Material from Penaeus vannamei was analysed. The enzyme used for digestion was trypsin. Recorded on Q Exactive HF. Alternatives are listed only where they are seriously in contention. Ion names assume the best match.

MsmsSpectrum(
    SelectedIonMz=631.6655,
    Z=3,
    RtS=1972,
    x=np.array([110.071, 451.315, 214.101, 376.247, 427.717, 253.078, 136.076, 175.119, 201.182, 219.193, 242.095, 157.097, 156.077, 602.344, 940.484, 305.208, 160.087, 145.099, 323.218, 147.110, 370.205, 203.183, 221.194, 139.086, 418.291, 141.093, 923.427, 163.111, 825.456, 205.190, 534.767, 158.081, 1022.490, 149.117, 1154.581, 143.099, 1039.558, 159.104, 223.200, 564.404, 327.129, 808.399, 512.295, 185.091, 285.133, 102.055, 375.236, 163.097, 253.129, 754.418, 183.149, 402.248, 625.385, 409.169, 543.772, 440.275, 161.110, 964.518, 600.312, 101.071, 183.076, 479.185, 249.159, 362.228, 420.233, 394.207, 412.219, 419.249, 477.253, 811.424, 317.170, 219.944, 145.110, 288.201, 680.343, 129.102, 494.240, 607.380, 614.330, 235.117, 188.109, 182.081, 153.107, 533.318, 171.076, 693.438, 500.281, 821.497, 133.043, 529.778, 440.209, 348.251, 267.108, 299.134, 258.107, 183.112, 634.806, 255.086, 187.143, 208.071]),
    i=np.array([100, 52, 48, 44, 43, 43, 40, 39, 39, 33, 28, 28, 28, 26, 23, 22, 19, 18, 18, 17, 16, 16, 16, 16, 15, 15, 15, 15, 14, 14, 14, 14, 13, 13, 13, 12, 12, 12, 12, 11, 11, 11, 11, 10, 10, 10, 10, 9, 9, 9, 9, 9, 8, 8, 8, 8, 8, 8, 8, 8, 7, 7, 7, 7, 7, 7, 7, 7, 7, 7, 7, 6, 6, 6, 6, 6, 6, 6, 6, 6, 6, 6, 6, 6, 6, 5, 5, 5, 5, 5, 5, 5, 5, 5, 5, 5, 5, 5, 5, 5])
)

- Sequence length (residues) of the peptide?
  Length: 14 residues.

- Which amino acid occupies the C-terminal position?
  Arginine (R).

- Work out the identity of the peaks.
  y1: 175.119
y2: 288.201
y3: 375.236
y4: 512.295
y5: 625.385
y6: 754.418
y7: 825.456
y8: 940.484
y9: 1039.558
y10: 1154.581
b1: 376.247
b3: 602.344
b4(2+): 370.205
b5(2+): 427.717
b6(2+): 477.253
b7(2+): 534.767
b9(2+): 634.806
a1: 348.251
int PEHD: 479.185
immonium E: 102.055
immonium H: 110.071

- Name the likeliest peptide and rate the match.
  [iTRAQ8plex]-APEHDVDAELHSIR
Assignment confidence: confident

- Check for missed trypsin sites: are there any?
  No.